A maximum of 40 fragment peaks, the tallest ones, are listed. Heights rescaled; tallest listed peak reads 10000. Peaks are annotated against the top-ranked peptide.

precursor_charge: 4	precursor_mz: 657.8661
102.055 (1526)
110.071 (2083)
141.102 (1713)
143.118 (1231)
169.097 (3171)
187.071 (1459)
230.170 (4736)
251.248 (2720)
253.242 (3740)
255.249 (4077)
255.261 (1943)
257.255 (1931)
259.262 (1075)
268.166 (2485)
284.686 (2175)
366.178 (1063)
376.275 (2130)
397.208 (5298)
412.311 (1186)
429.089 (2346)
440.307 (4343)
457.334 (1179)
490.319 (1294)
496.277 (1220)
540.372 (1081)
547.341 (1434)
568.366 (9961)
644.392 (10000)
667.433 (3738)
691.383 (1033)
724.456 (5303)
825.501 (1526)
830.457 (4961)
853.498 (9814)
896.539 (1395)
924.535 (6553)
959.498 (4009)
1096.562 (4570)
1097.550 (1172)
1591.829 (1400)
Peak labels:
102.06  imm E
110.07  imm H
141.10  internal-PA-CO
169.10  internal-PA
187.07  internal-GE
230.17  cleaved tag
268.17  internal-PAV
366.18  internal-EVH
376.28  y1
397.21  internal-PAVE
412.31  a2
440.31  b2
490.32  y2
496.28  internal-PAVEV
540.37  a3
547.34  y3
568.37  b3
644.39  y4
667.43  b4
724.46  b5
825.50  a6
830.46  y6
853.50  b6
896.54  a7
924.54  b7
959.50  y7
1096.56  y8
1591.83  y13
Proposed peptides:
1. (tmt)-PIQVGEALPAVEVHEGEPGNK(tmt)	very high
Modifications: a TMT 6/10/11-plex tag on the N-terminus and a TMT 6/10/11-plex tag on K21
Explained intensity: 80%
Bond coverage: 14 of 20
Taxon: Cyprinodon variegatus
Cleavage: one end was not made by the enzyme
Stretches of unproven order: P1-I2, P9-V13, G16-E17

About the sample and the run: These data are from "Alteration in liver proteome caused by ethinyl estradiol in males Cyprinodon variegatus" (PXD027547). Species sampled: Cyprinodon variegatus. Recorded for this sample: run type: fraction series; material: liver; sex: male; TMT mix: 5 ethinyl estradiol 100 ng/L pools and 5 solvent control (DMSO) pools; time: 7 days exposure. Digestion protease: trypsin. Spectrometer: LTQ Orbitrap Elite.